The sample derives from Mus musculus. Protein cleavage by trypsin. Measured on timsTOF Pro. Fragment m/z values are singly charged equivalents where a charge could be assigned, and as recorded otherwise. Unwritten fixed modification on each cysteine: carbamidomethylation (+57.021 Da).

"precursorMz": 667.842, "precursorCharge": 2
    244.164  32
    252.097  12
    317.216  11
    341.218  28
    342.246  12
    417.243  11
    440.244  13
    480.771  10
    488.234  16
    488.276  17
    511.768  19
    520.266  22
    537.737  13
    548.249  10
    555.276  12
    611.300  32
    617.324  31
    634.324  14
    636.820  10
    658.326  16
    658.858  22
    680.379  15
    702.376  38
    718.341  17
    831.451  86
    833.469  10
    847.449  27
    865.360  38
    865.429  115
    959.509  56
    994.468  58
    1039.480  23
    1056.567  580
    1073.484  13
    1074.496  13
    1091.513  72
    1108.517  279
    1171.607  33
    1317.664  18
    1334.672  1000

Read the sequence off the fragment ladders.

Precursor at m/z 667.842 and 2+, hence neutral mass 1333.669 Da.

Reading the y ions from the C-terminus, with water plus a proton (19.018) as the start:
y2 244.164: +225.146 = a gap that could be K + P
y4 488.234: +244.070 = a gap that could be D + E, or M(+15.99) + P
y? 702.376: +214.142 = a gap that could be L/I + T
y? 865.429: +163.053 = Y
y? 994.468: +129.039 = E
y? 1108.517: +114.049 = N
End of the y ladder to MH+: 226.16 = a gap consistent with L/I + L/I

b ions: N-terminus first, starting mass one proton (1.007):
b? 341.218: +340.211 = unidentified residues
b? 847.449: +506.231 = unidentified residues
b? 1091.513: +244.064 = a gap that could be D + E
Step from the final b ion to the whole peptide (MH+ - H2O): 225.15 = a gap that could be K + P

That gives <226.16>NEY<214.142><244.064><225.146>; these steps do not settle the rest.

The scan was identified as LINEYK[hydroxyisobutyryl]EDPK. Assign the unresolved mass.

Gap 226.16 -> LI (226.168)
Gap 214.142 -> K[hydroxyisobutyryl] (214.132)
Gap 244.064 -> ED (244.070)
Gap 225.146 -> PK (225.148)
The whole peptide comes to 1333.677 Da, against 1333.669 measured.

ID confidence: highly likely
Peak identities:
ion	m/z
prec	1334.672
y8	1108.517
y6	865.429
b8	1091.513
y7	994.468
y5	702.376
y2	244.164
y9^2	611.300
b3	341.218
b6	847.449
y4	488.234
b8-NH3	1074.496